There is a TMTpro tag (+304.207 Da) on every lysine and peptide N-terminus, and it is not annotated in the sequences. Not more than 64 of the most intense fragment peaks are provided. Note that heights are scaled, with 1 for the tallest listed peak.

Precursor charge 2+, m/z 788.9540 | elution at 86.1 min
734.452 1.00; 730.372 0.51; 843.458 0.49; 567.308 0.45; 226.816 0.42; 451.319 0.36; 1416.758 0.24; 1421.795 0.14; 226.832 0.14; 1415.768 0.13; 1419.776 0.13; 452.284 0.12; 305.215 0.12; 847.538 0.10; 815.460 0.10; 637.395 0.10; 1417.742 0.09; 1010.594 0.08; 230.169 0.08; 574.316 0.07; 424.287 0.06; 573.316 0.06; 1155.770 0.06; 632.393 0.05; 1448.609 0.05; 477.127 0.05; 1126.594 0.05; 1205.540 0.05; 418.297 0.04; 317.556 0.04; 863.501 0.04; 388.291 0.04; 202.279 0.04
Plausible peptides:
#1 FDYLPWK (prob. 0.99)
Molecular formula: C66[13C]14H115N11[15N]4O17; Calculated mass: 1575.8946 Da; Precursor mass error: -0.8 ppm; Matched intensity: 64%; Bonds covered: 6 of 6; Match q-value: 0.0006
Peak identities: 734.452: y3, 730.372: b3, 843.458: b4, 567.308: b2, 451.319: y1, 452.284: b1, 305.215: cleaved tag, 847.538: y4, 815.460: a4, 637.395: y2, 1010.594: y5, 424.287: a1, 1126.594: b6

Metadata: The sample was sourced from Bdellovibrio bacteriovorus HD100. Experimental condition: strain: HD100 and K-12 MG1655; material: cell pellet; genotype: wild type; medium: Ca/HEPES buffer. The digesting enzyme was trypsin. Measurements were performed with Orbitrap Fusion Lumos as the instrument.